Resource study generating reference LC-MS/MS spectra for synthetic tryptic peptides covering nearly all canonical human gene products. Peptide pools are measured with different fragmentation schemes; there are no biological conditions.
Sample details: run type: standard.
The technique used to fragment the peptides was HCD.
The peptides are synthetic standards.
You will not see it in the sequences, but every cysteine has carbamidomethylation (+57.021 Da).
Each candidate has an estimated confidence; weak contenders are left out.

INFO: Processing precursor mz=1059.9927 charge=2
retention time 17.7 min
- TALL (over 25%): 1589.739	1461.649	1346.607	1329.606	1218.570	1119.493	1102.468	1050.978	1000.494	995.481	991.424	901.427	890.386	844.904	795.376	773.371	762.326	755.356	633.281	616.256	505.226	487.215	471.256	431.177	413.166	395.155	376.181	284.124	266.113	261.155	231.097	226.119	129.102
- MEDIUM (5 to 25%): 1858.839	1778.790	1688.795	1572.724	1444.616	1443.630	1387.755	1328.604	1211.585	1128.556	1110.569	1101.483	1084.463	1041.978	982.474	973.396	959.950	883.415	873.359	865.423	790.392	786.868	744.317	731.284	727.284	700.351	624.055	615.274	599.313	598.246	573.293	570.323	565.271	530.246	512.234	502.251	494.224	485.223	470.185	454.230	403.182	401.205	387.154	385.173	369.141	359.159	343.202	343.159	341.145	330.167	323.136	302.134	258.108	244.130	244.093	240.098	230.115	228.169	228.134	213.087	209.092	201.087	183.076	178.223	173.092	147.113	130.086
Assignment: EATEVKDQVQTQEQEDNK
Posterior probability: 99%
PTMs: none; Chemical formula: C85H139N25O38; Monoisotopic mass: 2117.9713 Da; Mass error: -0.2 ppm; Matched intensity: 84%; Bond coverage: 17 of 17; Observed mass: 2117.971 Da; Residues whose order the peaks leave open: none
Explained peaks: {"y1-H2O": 129.10, "y1-NH3": 130.09, "y1": 147.11, "a2": 173.09, "b2-H2O": 183.08, "b2": 201.09, "int(TE-H2O)": 213.09, "int(QV)": 228.13, "int(VK)": 228.17, "int(QT)": 230.12, "int(TE)": 231.10, "int(QE-H2O)": 240.10, "int(DQ)": 244.09, "y2-NH3": 244.13, "int(QE)": 258.11, "y2": 261.16, "b3-H2O": 284.12, "b3": 302.13, "int(TEV)": 330.17, "int(DQV)": 343.16, "y3-NH3": 359.16, "int(EQE-H2O)": 369.14, "y3": 376.18, "int(EQE)": 387.15, "int(ATEV)": 401.21, "a4": 403.18, "b4-H2O": 413.17, "b4": 431.18, "int(VKDQ)": 471.26, "y4-H2O": 487.22, "a5": 502.25, "y4": 505.23, "b5-H2O": 512.23, "b5": 530.25, "y5-H2O": 615.27, "y5-NH3": 616.26, "y5": 633.28, "y6-H2O": 744.32, "b7-H2O": 755.36, "y6": 762.33, "b7": 773.37, "y13-NH3(2+)": 786.87, "y13(2+)": 795.38, "y14(2+)": 844.90, "y7-NH3": 873.36, "b8-H2O": 883.42, "y7": 890.39, "b8": 901.43, "y16(2+)": 959.95, "b9-H2O": 982.47, "y8": 991.42, "y17(2+)": 995.48, "b9": 1000.49, "precursor-H2O(2+)": 1050.98, "y9-H2O": 1101.48, "y9-NH3": 1102.47, "y9": 1119.49, "b10": 1128.56, "b11-H2O": 1211.59, "y10": 1218.57, "y11-H2O": 1328.60, "y11-NH3": 1329.61, "y11": 1346.61, "y12-H2O": 1443.63, "y12-NH3": 1444.62, "y12": 1461.65, "y13-NH3": 1572.72, "y13": 1589.74, "y14": 1688.80, "b16": 1858.84}